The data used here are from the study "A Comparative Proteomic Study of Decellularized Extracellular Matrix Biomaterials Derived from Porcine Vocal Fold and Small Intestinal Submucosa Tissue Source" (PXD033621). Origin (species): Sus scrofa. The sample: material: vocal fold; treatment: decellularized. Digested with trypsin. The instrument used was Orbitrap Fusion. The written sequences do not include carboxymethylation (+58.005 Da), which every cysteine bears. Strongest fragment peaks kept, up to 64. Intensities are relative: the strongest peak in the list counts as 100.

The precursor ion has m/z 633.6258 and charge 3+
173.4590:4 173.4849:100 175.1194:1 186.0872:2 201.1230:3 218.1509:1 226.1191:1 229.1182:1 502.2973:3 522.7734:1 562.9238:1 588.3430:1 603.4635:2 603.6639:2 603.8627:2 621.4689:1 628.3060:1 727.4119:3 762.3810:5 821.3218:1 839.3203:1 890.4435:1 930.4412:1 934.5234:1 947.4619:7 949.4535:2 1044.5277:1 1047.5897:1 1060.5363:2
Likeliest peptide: GSVTFDCALGQEMANVAK - fairly confident, 90%
Theoretical neutral mass: 1897.8550 Da | Error: +0.3 ppm | Share of listed intensity explained: 17% | Cleavages seen: 6 of 17 | Observed mass: 1897.856 Da | Order taken from the database: G1-A8, E12-M13, A14-V16, A17-K18
What each peak is:
- 201.12: y2-17
- 218.15: y2
- 226.12: b3-18
- 502.30: y5
- 762.38: y7
- 821.32: b8-18
- 839.32: b8
- 890.44: y8
- 930.44: y9-17
- 947.46: y9
- 1060.54: y10